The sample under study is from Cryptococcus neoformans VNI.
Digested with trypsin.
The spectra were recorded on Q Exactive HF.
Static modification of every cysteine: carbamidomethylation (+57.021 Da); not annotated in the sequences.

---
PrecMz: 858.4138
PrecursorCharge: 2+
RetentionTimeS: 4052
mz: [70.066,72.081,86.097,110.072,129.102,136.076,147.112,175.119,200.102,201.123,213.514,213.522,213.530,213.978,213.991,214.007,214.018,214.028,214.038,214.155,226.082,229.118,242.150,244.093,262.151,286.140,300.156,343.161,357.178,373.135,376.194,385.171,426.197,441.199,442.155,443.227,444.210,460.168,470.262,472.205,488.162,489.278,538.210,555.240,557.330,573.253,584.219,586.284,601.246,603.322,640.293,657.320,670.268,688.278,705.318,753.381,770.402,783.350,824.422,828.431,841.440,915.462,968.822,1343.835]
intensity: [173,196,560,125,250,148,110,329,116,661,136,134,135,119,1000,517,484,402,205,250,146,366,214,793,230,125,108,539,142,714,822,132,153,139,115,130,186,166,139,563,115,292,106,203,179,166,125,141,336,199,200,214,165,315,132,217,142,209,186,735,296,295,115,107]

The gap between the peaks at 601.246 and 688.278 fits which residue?
The difference is 87.032, which corresponds to serine (S), residue mass 87.032.

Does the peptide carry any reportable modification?
No, none.

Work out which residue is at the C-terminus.
R (arginine).

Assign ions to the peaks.
175.12 y1, 262.15 y2, 376.19 y3, 489.28 y4, 603.32 y5, 828.43 y7, 915.46 y8, 229.12 b2, 343.16 b3, 472.21 b4, 601.25 b5, 688.28 b6, 584.22 b5-NH3, 670.27 b6-H2O, 783.35 b7-H2O, 201.12 a2, 444.21 a4, 573.25 a5, 226.08 internal NE-H2O, 244.09 internal NE, 357.18 internal INE, 373.14 internal NEE, 460.17 internal NEES, 70.07 P immonium, 86.10 L/I immonium

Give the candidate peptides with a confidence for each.
DINEESLSPQNINSR (very high)

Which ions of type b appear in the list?
b2, b3, b4, b5 and b6.

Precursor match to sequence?
The calculated m/z is 858.4134, so the error is +0.5 ppm.

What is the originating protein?
3-hydroxyisobutyryl-CoA hydrolase (CNAG_00311, J9VLA1), residues 391 to 405.